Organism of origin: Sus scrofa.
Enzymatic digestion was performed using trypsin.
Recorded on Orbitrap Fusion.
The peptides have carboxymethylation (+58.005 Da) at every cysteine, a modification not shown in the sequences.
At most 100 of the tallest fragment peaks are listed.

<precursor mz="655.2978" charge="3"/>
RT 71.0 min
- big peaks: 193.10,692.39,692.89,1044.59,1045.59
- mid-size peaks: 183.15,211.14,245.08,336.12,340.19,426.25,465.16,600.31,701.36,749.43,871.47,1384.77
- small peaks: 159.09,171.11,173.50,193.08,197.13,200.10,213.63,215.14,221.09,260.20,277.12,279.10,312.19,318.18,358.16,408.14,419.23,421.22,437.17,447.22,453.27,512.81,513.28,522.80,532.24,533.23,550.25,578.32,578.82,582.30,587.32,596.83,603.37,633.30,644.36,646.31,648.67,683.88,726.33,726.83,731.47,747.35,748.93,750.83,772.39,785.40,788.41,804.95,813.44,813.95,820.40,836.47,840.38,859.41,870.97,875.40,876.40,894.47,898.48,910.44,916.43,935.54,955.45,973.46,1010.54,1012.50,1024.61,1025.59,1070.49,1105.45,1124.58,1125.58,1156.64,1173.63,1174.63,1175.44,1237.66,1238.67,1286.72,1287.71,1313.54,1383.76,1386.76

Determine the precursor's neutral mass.
Subtract 1.00728 from the m/z and multiply the result by 3: 1962.872 Da.

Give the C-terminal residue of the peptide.
Arginine, i.e. R.

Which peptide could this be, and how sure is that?
IGFEWNEDGGSATSSPGPR
Confidence: 0.99

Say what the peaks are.
y4 = 426.25, y4++ = 213.63, y5 = 513.28, y6 = 600.31, y7 = 701.36, y8 = 772.39, y10 = 916.43, y11 = 973.46, b2 = 171.11, b3 = 318.18, b4 = 447.22, b5 = 633.30, b6 = 747.35, b7 = 876.40, b10 = 1105.45, y6-H2O = 582.30, y9-H2O++ = 421.22, y11-H2O = 955.45, y12-H2O = 1070.49, y15-NH3++ = 750.83, Imm-W = 159.09

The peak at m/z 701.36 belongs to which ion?
The ion at m/z 701.36 is y7, corresponding to the last 7 residues (TSSPGPR), charge 1+.